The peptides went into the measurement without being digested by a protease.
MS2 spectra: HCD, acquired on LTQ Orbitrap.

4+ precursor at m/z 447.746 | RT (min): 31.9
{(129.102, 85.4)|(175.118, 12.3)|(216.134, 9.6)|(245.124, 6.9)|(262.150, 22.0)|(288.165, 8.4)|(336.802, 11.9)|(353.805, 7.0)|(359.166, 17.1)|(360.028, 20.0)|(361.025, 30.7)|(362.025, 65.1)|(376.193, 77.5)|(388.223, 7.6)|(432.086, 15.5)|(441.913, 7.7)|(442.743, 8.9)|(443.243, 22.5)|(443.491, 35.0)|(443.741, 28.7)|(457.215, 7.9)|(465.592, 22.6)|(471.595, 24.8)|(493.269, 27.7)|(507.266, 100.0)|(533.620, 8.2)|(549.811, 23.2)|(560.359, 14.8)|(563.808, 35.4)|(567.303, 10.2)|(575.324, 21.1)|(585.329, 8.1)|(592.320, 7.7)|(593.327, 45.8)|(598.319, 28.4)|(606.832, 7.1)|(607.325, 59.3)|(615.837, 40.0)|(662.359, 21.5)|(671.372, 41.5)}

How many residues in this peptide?
Length: 15 residues.

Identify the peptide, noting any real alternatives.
{"ATNRRVWELSKANSR": "99%"}

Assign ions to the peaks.
175.118 = y1, 262.150 = y2, 376.193 = y3, 575.324 = y5, 288.165 = y5(2+), 662.359 = y6, 388.223 = y7(2+), 442.743 = b7(2+), 507.266 = b8(2+), 563.808 = b9(2+), 607.325 = b10(2+), 671.372 = b11(2+), 471.595 = b12(3+), 245.124 = y2-NH3, 359.166 = y3-NH3, 443.741 = y8-H2O(2+), 598.319 = b10-H2O(2+), 443.491 = parent-NH3(4+), 216.134 = int SK